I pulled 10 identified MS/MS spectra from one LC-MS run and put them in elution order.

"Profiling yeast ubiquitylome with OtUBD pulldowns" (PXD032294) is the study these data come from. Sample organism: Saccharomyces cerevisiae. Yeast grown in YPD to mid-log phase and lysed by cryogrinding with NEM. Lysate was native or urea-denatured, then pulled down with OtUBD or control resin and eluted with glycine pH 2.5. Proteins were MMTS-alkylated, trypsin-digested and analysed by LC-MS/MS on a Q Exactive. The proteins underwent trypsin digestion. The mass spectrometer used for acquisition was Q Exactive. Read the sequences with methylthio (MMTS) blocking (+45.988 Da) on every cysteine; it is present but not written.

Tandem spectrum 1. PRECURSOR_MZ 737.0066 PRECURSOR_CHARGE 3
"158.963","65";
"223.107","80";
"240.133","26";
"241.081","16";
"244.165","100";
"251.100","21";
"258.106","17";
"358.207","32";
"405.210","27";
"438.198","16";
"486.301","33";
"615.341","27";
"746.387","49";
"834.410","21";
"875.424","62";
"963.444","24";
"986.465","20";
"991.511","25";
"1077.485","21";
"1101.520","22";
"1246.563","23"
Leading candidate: KFEATQEENEQEMEKNPK
Confidence in the match: 0.99
Close rivals: none
Theoretical neutral mass: 2208.0005 Da | Matched intensity: 63% | Protein match: Tricalbin-3 (TCB3, Q03640) | Position in protein: 957-974 | Species: Saccharomyces cerevisiae
Ions assigned: y2 244.165, y7 875.424, y6 746.387, y4 486.301, y3 358.207, y5 615.341, b3 405.210, b8 963.444, y10 1246.563, b9 1077.485, b7 834.410, y8-NH3 986.465, int QE 258.106

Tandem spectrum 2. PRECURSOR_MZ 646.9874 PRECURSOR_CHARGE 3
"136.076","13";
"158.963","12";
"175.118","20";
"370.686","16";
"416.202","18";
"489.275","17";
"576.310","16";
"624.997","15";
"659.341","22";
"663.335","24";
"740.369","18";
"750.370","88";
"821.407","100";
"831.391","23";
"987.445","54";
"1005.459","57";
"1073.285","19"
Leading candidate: RVSGSTAGDSSIASSSSNLR
Confidence in the match: 0.90
Close rivals: none
Theoretical neutral mass: 1937.9403 Da | Matched intensity: 83% | Protein match: Trehalose synthase complex regulatory subunit TPS3 (TPS3, P38426) | Position in protein: 233-252 | Species: Saccharomyces cerevisiae
Ions assigned: y8 821.407, y7 750.370, b11 1005.459, b11-H2O 987.445, y6 663.335, b9 831.391, b7 659.341, y1 175.118, b9++ 416.202, y4 489.275, y5 576.310

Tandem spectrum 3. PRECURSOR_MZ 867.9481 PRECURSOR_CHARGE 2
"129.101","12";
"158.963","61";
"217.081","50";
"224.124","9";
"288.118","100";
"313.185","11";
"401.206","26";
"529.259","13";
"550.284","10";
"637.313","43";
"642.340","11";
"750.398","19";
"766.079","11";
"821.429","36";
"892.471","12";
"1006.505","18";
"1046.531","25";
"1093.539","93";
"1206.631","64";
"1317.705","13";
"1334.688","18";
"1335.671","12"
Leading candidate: TDALQISNAALSSSTQK
Confidence in the match: 0.99
Close rivals: none
Theoretical neutral mass: 1733.8796 Da | Matched intensity: 80% | Protein match: Myosin-1 (MYO1, P08964) | Position in protein: 1695-1711 | Species: Saccharomyces cerevisiae
Ions assigned: b3 288.118, y11 1093.539, y12 1206.631, b2 217.081, y6 637.313, y8 821.429, b4 401.206, y7 750.398, y10 1006.505, y13 1334.688, b5 529.259, y1-H2O 129.101, y9 892.471, b6 642.340, int ALQ 313.185, y5 550.284

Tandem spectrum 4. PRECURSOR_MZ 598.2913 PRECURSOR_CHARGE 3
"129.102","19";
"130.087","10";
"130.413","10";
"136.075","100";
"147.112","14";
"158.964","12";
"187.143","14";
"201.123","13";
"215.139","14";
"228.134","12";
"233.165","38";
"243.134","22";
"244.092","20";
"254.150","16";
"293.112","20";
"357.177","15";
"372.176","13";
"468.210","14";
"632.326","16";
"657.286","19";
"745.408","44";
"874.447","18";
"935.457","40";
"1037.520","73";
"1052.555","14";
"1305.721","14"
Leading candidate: LEEGNNVYEIQDLEK
Confidence in the match: 0.99
Close rivals: none
Theoretical neutral mass: 1791.8527 Da | Matched intensity: 68% | Protein match: Purine-cytosine permease FCY2 (FCY2, P17064) | Position in protein: 2-16 | Species: Saccharomyces cerevisiae
Ions assigned: imm. Y 136.075, y8 1037.520, y6 745.408, b2 243.134, int YE 293.112, int QD 244.092, b6 657.286, y1-H2O 129.102, y7 874.447, y5 632.326, int IQD 357.177, y1 147.112, a2 215.139, b3 372.176, y1-NH3 130.087

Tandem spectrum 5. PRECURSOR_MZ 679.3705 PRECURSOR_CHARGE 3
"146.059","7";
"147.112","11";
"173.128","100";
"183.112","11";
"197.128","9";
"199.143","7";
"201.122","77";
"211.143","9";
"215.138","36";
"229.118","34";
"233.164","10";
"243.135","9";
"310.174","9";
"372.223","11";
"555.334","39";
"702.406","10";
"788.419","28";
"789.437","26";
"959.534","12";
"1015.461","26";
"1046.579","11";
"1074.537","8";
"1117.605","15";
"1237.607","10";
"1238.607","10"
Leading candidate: TVLFPIKYHEIWQAYK
Confidence in the match: 0.90
Close rivals: none
Theoretical neutral mass: 2035.0931 Da | Matched intensity: 60% | Protein match: Ribonucleoside-diphosphate reductase small chain 1 (RNR2, P09938) | Position in protein: 86-101 | Species: Saccharomyces cerevisiae
Ions assigned: a2 173.128, b2 201.122, int EI-CO 215.138, y12++ 788.419, y1 147.112, b2-H2O 183.112, y9 M+1 1238.607, y9 1237.607, int PI 211.143, int EI 243.135, y2 310.174, y8 1074.537

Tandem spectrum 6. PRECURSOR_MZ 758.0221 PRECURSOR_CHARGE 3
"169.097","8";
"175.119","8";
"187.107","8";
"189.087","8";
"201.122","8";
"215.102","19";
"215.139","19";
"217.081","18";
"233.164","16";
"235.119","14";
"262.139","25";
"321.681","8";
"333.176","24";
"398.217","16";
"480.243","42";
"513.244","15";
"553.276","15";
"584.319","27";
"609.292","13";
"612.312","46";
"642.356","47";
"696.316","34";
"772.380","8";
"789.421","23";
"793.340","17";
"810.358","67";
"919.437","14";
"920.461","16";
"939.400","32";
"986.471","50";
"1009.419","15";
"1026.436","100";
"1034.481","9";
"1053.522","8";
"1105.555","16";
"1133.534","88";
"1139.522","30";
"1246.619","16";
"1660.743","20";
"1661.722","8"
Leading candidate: VDFIHPGYGFLSENSEFADK
Confidence in the match: 0.99
Close rivals: none
Theoretical neutral mass: 2271.0484 Da | Matched intensity: 77%
Ions assigned: y9 1026.436, b10 1133.534, y7 810.358, b9 986.471, b5 612.312, y4 480.243, y6 696.316, y8 939.400, y10 1139.522, a5 584.319, y2 262.139, y3 333.176, y15 1660.743, b2 215.102, int SE 217.081, y7-NH3 793.340, b11 1246.619, int FIH 398.217, y9-NH3 1009.419, int DFIH 513.244, int HP 235.119, y5 609.292, a2 187.107, int SE-CO 189.087, int LS 201.122

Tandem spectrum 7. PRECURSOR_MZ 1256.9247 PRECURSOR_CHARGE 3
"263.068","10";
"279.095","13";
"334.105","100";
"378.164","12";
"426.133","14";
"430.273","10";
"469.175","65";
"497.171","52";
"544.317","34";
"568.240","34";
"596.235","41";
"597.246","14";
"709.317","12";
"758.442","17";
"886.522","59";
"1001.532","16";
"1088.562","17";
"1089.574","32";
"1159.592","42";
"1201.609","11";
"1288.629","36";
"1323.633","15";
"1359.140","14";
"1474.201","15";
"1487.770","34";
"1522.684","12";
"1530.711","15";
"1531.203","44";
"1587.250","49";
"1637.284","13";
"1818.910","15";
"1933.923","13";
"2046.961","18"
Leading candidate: AM[Oxidation]DYVLDDNADEGLALLDESDAKEASDQTINALAR
Confidence in the match: 0.90
Close rivals: none
Theoretical neutral mass: 3767.7320 Da | Matched intensity: 86% | Protein match: IML2-like protein YKR018C (YKR018C, P36114) | Position in protein: 38-72 | Species: Saccharomyces cerevisiae
Ions assigned: b3 334.105, a4 469.175, y8 886.522, b4 497.171, y30++ 1587.250, y29++ M+1 1531.203, y11 1159.592, b5 596.235, y12 1288.629, a5 568.240, y14 1487.770, y5 544.317, y19 2046.961, y7 758.442, y10 1088.562, y9 1001.532, y17 1818.910, y29++ 1530.711, int M[Oxidation]DY 426.133, int DY 279.095, y18 1933.923, b6 709.317, int DYV 378.164, int M[Oxidation]D 263.068, y4 430.273

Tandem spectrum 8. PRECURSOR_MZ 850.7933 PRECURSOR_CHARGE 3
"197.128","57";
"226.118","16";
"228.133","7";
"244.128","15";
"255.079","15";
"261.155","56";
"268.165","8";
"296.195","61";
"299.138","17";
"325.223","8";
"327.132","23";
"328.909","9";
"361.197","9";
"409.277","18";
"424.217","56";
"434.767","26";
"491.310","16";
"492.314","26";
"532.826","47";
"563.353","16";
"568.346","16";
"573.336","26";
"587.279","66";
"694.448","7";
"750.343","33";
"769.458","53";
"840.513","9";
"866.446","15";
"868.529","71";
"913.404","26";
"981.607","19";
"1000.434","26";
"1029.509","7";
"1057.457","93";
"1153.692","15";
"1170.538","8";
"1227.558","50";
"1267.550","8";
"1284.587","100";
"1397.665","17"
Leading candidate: FTKPVPVVLTALGGLGSYYYYNK
Confidence in the match: 0.99
Close rivals: none
Theoretical neutral mass: 2549.3570 Da | Matched intensity: 90% | Protein match: TMEM14 protein homolog YJR085C (YJR085C, P47131) | Position in protein: 77-99 | Species: Saccharomyces cerevisiae
Ions assigned: y11 1284.587, y8 1057.457, b8 868.529, y4 587.279, int VPV 296.195, int PV 197.128, y3 424.217, y2 261.155, b7 769.458, y10 1227.558, b10-H2O++ 532.826, y5 750.343, y7 1000.434, y6 913.404, b5 573.336, b8++ 434.767, int PVPVV 492.314, int YY 327.132, b9 981.607, int PVVL 409.277, y12 1397.665, int YY-CO 299.138, b9++ 491.310, b11-H2O++ 568.346, y2-NH3 244.128, b11 1153.692, int KPV 325.223, y11-NH3 1267.550, y9 1170.538, int LGG 228.133

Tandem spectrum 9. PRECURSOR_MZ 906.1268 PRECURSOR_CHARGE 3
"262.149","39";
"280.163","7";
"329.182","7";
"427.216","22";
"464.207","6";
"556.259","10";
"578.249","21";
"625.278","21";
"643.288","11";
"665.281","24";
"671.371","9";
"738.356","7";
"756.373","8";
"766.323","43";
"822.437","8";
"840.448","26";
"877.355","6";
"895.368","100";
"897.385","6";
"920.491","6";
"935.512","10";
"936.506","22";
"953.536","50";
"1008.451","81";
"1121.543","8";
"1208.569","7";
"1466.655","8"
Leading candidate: VGGNALSQLLPSLEESLIETSNSDSR
Confidence in the match: 0.90
Close rivals: none
Theoretical neutral mass: 2715.3563 Da | Matched intensity: 87% | Protein match: eIF-2-alpha kinase activator GCN1 (GCN1, P33892) | Position in protein: 1901-1926 | Species: Saccharomyces cerevisiae
Ions assigned: y8 895.368, y9 1008.451, b10 953.536, y7 766.323, y2 262.149, b9 840.448, y6 665.281, b10-NH3 936.506, int PSLE 427.216, y5 578.249, int PSLEES 643.288, int PSLEE 556.259, y10 1121.543, b9-H2O 822.437, y13 1466.655, int LSQ 329.182, y11 1208.569, y8-H2O 877.355, y4 464.207

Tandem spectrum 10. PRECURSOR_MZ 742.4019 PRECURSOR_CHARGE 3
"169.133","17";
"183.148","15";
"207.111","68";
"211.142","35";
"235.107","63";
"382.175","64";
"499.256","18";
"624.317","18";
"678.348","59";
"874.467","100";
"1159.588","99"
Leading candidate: SFFLFTPLLPSTPVGTIEMK
Confidence in the match: 0.90
Close rivals: none
Theoretical neutral mass: 2224.1854 Da | Matched intensity: 94% | Protein match: External NADH-ubiquinone oxidoreductase 2, mitochondrial (NDE2, Q07500) | Position in protein: 130-149 | Species: Saccharomyces cerevisiae
Ions assigned: y8 874.467, y11 1159.588, a2 207.111, b3 382.175, b2 235.107, y6 678.348, int PL 211.142, b5-H2O 624.317, int PL-CO 183.148